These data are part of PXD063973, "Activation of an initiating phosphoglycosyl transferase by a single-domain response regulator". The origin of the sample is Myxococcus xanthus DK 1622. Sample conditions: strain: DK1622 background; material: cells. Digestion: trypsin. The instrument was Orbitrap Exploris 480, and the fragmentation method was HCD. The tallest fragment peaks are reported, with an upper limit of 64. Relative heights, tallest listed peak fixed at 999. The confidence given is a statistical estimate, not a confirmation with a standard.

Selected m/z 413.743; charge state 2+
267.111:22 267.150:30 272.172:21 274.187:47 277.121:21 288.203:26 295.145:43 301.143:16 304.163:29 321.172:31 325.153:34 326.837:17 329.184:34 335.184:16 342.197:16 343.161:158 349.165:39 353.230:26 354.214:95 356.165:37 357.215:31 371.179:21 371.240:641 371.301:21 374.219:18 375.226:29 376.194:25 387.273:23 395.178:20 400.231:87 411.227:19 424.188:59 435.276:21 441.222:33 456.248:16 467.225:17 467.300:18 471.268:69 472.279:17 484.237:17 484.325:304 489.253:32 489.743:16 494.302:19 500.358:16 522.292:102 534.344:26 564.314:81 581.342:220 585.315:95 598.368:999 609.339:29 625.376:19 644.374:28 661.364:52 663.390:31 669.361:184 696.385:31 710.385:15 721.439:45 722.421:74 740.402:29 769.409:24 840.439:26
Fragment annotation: 274.187 = y2 +VR; 371.240 = y3 +P; 484.325 = y4 +L; 598.368 = y5 +N; 343.161 = b3 +DLN; 456.248 = b4 +L; 353.230 = y3-H2O; 354.214 = y3-NH3; 467.300 = y4-NH3; 581.342 = y5-NH3; 325.153 = b3-H2O
Possible peptides:
#1 DLNLPVR	0.98
Modifications: none | Formula: C36H63N11O11 | Calculated mass: 825.4709 Da | Explained intensity: 57% | Protein's organism: Myxococcus xanthus | Order not shown by the fragments: D1-L2, V6-R7